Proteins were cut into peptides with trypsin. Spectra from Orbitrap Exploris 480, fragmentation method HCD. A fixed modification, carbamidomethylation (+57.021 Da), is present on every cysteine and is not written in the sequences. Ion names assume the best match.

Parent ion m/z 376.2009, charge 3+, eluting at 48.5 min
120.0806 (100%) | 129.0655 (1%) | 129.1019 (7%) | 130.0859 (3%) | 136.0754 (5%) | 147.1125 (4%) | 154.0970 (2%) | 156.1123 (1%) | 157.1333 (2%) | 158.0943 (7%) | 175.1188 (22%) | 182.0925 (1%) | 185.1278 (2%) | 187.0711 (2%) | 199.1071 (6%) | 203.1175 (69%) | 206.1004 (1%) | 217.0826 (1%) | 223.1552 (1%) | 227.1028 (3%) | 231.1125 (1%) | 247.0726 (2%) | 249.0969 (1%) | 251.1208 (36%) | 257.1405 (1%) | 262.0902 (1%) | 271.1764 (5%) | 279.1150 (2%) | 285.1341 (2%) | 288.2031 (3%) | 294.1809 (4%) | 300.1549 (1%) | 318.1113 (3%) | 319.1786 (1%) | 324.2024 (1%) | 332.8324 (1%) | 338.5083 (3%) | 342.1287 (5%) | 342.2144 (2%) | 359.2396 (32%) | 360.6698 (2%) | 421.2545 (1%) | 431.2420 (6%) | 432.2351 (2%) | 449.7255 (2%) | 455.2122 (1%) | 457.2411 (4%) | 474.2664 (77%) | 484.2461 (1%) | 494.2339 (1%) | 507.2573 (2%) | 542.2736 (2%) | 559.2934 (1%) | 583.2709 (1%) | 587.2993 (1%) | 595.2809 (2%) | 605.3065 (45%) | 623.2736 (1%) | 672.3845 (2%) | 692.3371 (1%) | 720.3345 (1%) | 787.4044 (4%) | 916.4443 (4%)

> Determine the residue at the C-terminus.
K, that is, lysine.

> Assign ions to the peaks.
120.0806 immonium F | 129.1019 y1-H2O | 130.0859 y1-NH3 | 147.1125 y1 | 294.1809 y2 | 338.5083 y8^3 | 342.1287 int. PED | 431.2420 y3 | 449.7255 y7-H2O^2 | 455.2122 b4 | 494.2339 int. DLQH | 507.2573 y8^2 | 542.2736 y4-NH3 | 559.2934 y4 | 583.2709 int. PEDLQ | 672.3845 y5 | 720.3345 int. PEDLQH | 787.4044 y6 | 916.4443 y7

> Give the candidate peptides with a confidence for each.
LPEDLQHFK
Est. probability: 99%